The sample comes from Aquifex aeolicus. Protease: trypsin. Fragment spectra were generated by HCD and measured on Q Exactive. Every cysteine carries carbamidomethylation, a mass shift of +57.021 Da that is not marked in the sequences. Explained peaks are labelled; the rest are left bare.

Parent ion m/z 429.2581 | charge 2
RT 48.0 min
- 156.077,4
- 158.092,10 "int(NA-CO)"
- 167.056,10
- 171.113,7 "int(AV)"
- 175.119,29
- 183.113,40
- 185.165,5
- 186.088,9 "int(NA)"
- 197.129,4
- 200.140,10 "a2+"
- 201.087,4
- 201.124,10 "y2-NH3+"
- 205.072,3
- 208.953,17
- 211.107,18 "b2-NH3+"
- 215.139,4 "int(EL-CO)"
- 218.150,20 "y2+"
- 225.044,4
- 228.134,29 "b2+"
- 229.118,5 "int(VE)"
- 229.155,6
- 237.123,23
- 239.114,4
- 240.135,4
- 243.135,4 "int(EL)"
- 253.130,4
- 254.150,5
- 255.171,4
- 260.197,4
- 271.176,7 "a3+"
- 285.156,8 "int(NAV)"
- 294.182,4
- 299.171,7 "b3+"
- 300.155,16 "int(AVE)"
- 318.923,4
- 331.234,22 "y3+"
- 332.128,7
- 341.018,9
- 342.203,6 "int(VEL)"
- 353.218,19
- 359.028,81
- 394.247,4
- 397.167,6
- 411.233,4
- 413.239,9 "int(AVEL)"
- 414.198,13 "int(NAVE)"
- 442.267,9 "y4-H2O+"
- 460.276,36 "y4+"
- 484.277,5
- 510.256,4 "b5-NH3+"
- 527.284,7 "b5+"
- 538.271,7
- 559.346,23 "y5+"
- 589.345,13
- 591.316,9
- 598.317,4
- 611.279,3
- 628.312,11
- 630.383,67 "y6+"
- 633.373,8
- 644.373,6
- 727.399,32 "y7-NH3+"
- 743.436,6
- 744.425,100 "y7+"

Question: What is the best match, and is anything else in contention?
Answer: INAVELAK 99%

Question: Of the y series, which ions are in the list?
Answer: y2, y3, y4, y5, y6 and y7.